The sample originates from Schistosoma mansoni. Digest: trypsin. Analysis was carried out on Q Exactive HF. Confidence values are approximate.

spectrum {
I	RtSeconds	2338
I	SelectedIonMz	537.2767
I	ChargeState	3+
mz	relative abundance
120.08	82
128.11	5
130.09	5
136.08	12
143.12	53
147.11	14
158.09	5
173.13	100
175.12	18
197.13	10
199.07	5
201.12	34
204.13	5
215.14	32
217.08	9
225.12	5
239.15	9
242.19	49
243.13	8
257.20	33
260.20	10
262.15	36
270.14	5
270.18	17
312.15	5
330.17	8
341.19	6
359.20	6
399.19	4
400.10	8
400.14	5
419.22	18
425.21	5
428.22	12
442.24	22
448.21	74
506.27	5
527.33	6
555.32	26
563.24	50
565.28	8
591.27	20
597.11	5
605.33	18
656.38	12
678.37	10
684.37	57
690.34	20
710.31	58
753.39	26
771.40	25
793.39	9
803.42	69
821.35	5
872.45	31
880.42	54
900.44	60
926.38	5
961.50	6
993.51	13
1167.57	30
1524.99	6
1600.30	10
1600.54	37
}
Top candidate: SIEISSLSDLHSHGK
P(correct): 99%
Next best: -
Theoretical neutral mass: 1608.8107 Da | Bond coverage: 12 of 14 | Order not shown by the fragments: S1-I2
Peaks accounted for:
a2 173.13
y8 880.42
b2 201.12
y11 1167.57
y1 147.11
y9 993.51
y4 428.22
y6 678.37
y7 793.39
y5 565.28
b3 330.17
y3 341.19
b3-H2O 312.15
y2 204.13
y1-NH3 130.09